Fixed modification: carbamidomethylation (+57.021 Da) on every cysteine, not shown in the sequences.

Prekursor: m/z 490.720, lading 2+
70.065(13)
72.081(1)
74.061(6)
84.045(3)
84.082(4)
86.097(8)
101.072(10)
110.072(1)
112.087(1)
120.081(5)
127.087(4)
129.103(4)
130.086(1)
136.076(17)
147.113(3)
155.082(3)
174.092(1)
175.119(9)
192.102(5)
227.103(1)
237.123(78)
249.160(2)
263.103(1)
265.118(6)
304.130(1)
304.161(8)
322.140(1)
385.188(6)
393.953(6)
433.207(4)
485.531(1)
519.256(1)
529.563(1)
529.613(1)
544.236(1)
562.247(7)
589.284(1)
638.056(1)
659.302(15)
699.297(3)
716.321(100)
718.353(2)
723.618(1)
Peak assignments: 175.119 (y1) | 304.161 (y2) | 433.207 (y3) | 562.247 (y4) | 659.302 (y5) | 716.321 (y6) | 265.118 (b2) | 322.140 (b3) | 544.236 (y4-H2O) | 699.297 (y6-NH3) | 304.130 (b3-H2O) | 74.061 (a1) | 237.123 (a2) | 127.087 (GP-CO internal) | 155.082 (GP internal) | 227.103 (PE internal) | 70.065 (imm P) | 84.045 (imm E-H2O) | 112.087 (imm R-NH3) | 136.076 (imm Y)
Rank 1: TYGPEEER
Est. probability: 0.99
Mods: none | Formula: C41H61N11O17 | Theoretical neutral mass: 979.4247 Da | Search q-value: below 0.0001 | Protein match: Reticulocalbin-3 (A0A3Q0KPD3) | Organism: Schistosoma mansoni | Residues the ladder does not order: T1-Y2

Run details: The sample was sourced from Schistosoma mansoni. The study maps the proteins of the esophagus and gut of adult Schistosoma mansoni to find vaccine candidates targeted by protective immunity. Dissected esophageal fragments and male heads were compared by shotgun proteomics with the posterior third of the male body, used as a reference proteome for relative quantification. Proteins were proteolysed with trypsin.